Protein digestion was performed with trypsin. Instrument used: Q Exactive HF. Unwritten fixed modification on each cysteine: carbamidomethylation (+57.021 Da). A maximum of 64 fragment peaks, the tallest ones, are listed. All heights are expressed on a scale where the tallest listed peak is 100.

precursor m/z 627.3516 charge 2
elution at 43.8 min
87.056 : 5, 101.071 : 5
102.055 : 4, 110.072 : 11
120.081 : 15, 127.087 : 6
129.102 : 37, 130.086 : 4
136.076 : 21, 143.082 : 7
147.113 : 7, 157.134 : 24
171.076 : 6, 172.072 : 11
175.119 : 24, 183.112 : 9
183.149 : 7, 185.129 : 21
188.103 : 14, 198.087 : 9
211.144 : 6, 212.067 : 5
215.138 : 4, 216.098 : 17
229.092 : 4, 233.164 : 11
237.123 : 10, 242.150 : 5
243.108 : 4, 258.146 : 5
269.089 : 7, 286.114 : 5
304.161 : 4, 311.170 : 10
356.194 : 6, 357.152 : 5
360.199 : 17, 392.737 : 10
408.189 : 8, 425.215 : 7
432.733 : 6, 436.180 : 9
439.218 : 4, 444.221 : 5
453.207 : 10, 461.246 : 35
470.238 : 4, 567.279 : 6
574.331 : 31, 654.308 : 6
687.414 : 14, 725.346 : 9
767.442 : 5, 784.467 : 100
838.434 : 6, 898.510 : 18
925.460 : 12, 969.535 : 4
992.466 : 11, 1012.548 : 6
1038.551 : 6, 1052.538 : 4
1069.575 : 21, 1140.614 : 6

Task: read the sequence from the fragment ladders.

The precursor appears at m/z 627.3516 with charge 2+; its neutral mass is 1252.689 Da.

y ions read from the C-terminal end; the starting point is water plus a proton (19.018):
y1 175.119: +156.101 = R
y3 360.199: +185.080 = perhaps A + N, or G + Q (order unknown)
y4 461.246: +101.047 = T
y5 574.331: +113.085 = L/I
y6 687.414: +113.083 = L/I
y7 784.467: +97.053 = P
y8 898.510: +114.043 = N
y9 1012.548: +114.038 = N
y10 1069.575: +57.027 = G
y11 1140.614: +71.039 = A
Gap between the last y ion and the whole peptide (MH+): 113.08 = L/I

b series (read from the N-terminus; start 1.007, a proton):
b2 185.129: +184.122 = perhaps A + L/I (order unknown)
b3 242.150: +57.021 = G
b4 356.194: +114.044 = N
b5 470.238: +114.044 = N

Combined: LAGNNPLLT<gap 185.080>R. These steps give only the mass of each gap. Read L as L or I.

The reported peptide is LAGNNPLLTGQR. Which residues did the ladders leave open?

Gap 185.080 -> GQ (185.080)
The peptide's calculated mass is 1252.689 Da.

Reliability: 99%
Identified fragments: 87.056 Imm-N; 101.071 Imm-Q; 157.134 a(2); 172.072 internal GN; 175.119 y(1); 183.149 internal PL-CO; 185.129 b(2); 211.144 internal PL; 215.138 internal LT; 229.092 internal NN; 242.150 b(3); 243.108 internal AGN; 286.114 internal GNN; 356.194 b(4); 357.152 internal AGNN; 360.199 y(3); 392.737 y(7) 2+; 444.221 y(4)-NH3; 453.207 b(5)-NH3; 461.246 y(4); 470.238 b(5); 574.331 y(5); 687.414 y(6); 767.442 y(7)-NH3; 784.467 y(7); 898.510 y(8); 1012.548 y(9); 1069.575 y(10); 1140.614 y(11)